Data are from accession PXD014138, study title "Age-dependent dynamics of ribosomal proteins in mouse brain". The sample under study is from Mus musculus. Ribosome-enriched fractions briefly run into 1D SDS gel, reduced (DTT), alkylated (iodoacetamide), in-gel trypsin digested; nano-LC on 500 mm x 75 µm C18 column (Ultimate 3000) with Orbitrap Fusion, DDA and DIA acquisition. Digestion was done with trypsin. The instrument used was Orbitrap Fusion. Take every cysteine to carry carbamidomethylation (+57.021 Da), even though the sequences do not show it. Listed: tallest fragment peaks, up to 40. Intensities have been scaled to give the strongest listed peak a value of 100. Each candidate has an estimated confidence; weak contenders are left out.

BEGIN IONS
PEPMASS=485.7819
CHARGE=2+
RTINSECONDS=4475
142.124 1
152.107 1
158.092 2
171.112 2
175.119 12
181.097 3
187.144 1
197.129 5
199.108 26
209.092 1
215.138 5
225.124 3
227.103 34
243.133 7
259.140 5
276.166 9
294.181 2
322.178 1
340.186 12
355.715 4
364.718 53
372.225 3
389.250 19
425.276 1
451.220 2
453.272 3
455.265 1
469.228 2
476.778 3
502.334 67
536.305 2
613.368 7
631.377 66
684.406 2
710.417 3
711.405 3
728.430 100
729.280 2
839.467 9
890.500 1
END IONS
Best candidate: LEPELITR (favoured)
Neutral mass: 969.549 Da
Matched peaks: 158.092 (y1-NH3); 175.119 (y1); 199.108 (EP-CO internal); 209.092 (EP-H2O internal); 215.138 (a2); 225.124 (b2-H2O); 227.103 (EP internal); 243.133 (b2); 259.140 (y2-NH3); 276.166 (y2); 322.178 (b3-H2O); 340.186 (b3); 355.715 (y6-H2O^2); 364.718 (y6^2); 372.225 (y3-NH3); 389.250 (y3); 451.220 (b4-H2O); 453.272 (PELI internal); 469.228 (b4); 476.778 (precursor-H2O^2); 502.334 (y4); 613.368 (y5-H2O); 631.377 (y5); 710.417 (y6-H2O); 711.405 (y6-NH3); 728.430 (y6); 839.467 (y7-H2O)